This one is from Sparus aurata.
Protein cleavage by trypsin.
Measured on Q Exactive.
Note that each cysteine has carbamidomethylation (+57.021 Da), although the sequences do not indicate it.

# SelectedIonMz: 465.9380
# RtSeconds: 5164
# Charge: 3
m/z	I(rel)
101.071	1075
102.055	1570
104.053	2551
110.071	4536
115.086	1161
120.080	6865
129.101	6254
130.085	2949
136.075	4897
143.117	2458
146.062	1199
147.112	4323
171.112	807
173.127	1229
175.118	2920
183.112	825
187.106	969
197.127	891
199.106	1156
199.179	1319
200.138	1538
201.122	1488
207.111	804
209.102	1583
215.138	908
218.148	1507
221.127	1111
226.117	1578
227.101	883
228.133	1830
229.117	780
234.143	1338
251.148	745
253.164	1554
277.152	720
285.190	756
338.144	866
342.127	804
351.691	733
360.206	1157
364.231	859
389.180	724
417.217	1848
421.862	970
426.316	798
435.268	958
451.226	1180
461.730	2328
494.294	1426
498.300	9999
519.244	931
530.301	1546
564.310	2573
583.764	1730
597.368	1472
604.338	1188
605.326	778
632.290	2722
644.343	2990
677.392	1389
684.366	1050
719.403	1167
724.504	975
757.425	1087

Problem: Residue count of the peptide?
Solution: 12 amino acid residues.

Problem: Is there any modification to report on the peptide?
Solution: No.

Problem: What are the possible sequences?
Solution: LLHAELPQYLAK, very strong, 99%

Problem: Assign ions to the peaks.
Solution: imm(Q) (101.071) | imm(E) (102.055) | imm(H) (110.071) | y1-H2O (129.101) | y1-NH3 (130.085) | imm(Y) (136.075) | y1 (147.112) | a2 (199.179) | y2-H2O (200.138) | y2-NH3 (201.122) | y2 (218.148) | int. HAE (338.144) | y6-NH3++ (351.691) | y6++ (360.206) | b3 (364.231) | int. PQY (389.180) | b4 (435.268) | int. LHAE (451.226) | y4 (494.294) | b5 (564.310) | y5-NH3 (605.326) | b6 (677.392) | y6 (719.403)

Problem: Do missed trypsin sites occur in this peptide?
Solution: No missed sites.

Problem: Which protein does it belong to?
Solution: Trafficking protein particle complex subunit 12 (TRAPPC12, A0A671VWS3), residues 585 to 596.

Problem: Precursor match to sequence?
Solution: Theory gives m/z 465.9380; the error is then 0.0 ppm.

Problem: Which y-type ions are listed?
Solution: y1, y2, y4 and y6.